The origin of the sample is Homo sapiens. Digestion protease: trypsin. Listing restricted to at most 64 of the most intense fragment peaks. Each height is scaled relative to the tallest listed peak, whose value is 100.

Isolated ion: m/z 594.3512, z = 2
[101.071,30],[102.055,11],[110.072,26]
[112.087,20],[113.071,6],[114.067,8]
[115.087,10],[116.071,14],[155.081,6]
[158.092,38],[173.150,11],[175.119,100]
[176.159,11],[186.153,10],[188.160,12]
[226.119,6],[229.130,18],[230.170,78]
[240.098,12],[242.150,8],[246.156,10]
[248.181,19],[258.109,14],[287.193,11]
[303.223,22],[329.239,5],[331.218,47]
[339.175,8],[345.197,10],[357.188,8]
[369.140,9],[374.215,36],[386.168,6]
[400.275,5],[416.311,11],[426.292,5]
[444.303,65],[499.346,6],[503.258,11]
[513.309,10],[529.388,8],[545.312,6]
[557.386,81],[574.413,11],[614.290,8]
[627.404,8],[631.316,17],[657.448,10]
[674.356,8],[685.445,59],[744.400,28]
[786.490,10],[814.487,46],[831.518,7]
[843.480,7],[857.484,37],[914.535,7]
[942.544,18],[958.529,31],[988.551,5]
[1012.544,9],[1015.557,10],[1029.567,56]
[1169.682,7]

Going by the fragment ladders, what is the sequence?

The precursor ion (m/z 594.3512, charge 2+) has a neutral mass of 1186.688 Da.

y series (read from the C-terminus; start 19.018, water plus a proton):
y1 175.119: +156.101 = R
y2 246.156: +71.037 = A
y3 374.215: +128.059 = Q
y4 503.258: +129.043 = E
y5 631.316: +128.058 = Q
y6 744.400: +113.084 = L/I
y7 857.484: +113.084 = L/I
Interval from the last y ion to the full peptide (MH+): 330.21 = T with the terminal +229.16

b series from the N-terminal end, starting value H+ (1.007):
b1 331.218: +330.211 = T with the terminal +229.16
b2 444.303: +113.085 = L/I
b3 557.386: +113.083 = L/I
b4 685.445: +128.059 = Q
b5 814.487: +129.042 = E
b6 942.544: +128.057 = Q
Going from the last b ion to the whole peptide (MH+ minus water): 227.14 = a mass that would fit A + R, or L/I + N, or Q + V

Matched to [+229.1629]-TLLQEQAR, 1186.687 Da calc. These steps cannot tell L from I.

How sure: almost certain, 99%
Annotation:
101.071 immonium Q
102.055 immonium E
112.087 immonium R-NH3
158.092 y1-NH3
175.119 y1
229.130 y2-NH3
230.170 whole tag
240.098 internal-QE-H2O
242.150 internal-LQ
246.156 y2
258.109 internal-QE
303.223 a1
331.218 b1
357.188 y3-NH3
374.215 y3
386.168 internal-QEQ
416.311 a2
426.292 b2-H2O
444.303 b2
503.258 y4
529.388 a3
557.386 b3
614.290 y5-NH3
631.316 y5
657.448 a4
685.445 b4
744.400 y6
786.490 a5
814.487 b5
857.484 y7
942.544 b6